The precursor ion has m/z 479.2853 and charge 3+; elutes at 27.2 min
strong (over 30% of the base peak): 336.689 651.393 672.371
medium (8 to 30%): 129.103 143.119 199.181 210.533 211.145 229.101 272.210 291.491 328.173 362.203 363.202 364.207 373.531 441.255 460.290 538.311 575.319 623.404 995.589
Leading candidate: LPMVPLLPDNKAK, 99%
Theoretical neutral mass: 1434.8269 Da | Precursor error: +5.0 ppm | Matched intensity: 71% | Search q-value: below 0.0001 | From protein: 4-hydroxy-tetrahydrodipicolinate synthase (dapA, A0A4P6HPH8) | Location: 269-281 | Order not fixed by the main ion series: L1-P2, M3-V4, N10-K13
Annotated peaks: 129.103: y1-H2O | 211.145: b2 | 229.101: int PM | 328.173: y6-NH3(2+) | 336.689: y6(2+) | 441.255: b4 | 460.290: y4 | 538.311: b5 | 575.319: y5 | 651.393: b6 | 672.371: y6 | 995.589: y9

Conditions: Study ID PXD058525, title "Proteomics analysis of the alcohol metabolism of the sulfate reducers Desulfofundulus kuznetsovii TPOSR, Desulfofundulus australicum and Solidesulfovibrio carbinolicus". Sample details: material: cells; genotype: wild type; treatment: electron donor: ethanol; dose: 20 mM; medium: sulfate basal medium with cobalt and vitamin B12; time: mid-exponential phase. Proteins were proteolysed with trypsin. Spectra were acquired by HCD fragmentation; the instrument was Orbitrap Exploris 480.